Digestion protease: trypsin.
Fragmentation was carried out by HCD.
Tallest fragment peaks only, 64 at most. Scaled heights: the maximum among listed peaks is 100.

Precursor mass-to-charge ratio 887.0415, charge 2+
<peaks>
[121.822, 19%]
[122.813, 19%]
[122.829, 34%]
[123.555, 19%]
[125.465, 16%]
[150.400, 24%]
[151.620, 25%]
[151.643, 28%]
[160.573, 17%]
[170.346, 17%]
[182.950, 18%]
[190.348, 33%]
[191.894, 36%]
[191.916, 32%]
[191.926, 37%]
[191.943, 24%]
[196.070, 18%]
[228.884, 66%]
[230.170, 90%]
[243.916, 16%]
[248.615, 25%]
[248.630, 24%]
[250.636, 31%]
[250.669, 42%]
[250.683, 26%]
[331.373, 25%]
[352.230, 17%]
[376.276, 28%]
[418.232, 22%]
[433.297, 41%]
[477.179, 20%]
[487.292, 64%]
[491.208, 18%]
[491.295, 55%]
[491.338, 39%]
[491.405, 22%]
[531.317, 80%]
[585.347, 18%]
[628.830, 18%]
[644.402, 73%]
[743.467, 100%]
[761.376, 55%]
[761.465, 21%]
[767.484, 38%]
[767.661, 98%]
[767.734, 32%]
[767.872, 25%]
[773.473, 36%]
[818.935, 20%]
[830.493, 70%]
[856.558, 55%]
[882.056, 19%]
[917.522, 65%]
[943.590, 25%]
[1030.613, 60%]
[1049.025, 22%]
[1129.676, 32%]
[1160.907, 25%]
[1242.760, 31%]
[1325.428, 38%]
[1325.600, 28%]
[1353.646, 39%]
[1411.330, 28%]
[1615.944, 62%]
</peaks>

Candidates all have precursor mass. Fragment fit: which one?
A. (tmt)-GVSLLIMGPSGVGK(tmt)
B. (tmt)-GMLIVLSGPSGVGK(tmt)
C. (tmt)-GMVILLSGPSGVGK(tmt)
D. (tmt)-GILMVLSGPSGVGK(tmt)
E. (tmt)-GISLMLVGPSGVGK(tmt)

Candidate B, (tmt)-GMLIVLSGPSGVGK(tmt).

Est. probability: 0.99
Labelled peaks: 230.17 = whole tag | 376.28 = y1 | 418.23 = b2 | 433.30 = y2 | 531.32 = b3 | 644.40 = b4 | 743.47 = b5 | 773.47 = y6 | 830.49 = y7 | 856.56 = b6 | 917.52 = y8 | 943.59 = b7 | 1030.61 = y9 | 1129.68 = y10 | 1242.76 = y11